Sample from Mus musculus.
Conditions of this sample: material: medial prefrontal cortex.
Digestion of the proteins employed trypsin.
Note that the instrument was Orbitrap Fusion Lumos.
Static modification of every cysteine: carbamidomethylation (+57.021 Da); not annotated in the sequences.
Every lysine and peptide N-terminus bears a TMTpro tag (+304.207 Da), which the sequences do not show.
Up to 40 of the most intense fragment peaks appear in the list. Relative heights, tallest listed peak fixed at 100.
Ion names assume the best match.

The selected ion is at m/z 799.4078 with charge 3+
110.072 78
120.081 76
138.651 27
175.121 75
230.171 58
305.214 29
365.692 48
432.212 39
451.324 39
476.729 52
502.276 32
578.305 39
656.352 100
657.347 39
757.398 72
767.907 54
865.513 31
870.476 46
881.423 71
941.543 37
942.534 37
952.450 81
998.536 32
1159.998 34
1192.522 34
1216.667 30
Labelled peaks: {"175.121": "y1", "656.352": "y5", "757.398": "y6", "870.476": "y7", "998.536": "y8", "1216.667": "y10", "578.305": "b3", "881.423": "b6", "952.450": "b7", "120.081": "imm. F", "305.214": "tag ion"}
Match: ASDSTDAVEAFQLTPQQQR
Probability correct: 0.99
Mods: only the fixed ones
Chemical formula: C95[13C]7H163N27[15N]2O37
Calculated mass: 2395.1940 Da
Backbone bonds with an ion: 9 of 18
Protein match: E3 ubiquitin-protein ligase UHRF2 (Uhrf2, Q7TMI3)
Residues: 681-699
Neutral mass: 2395.202 Da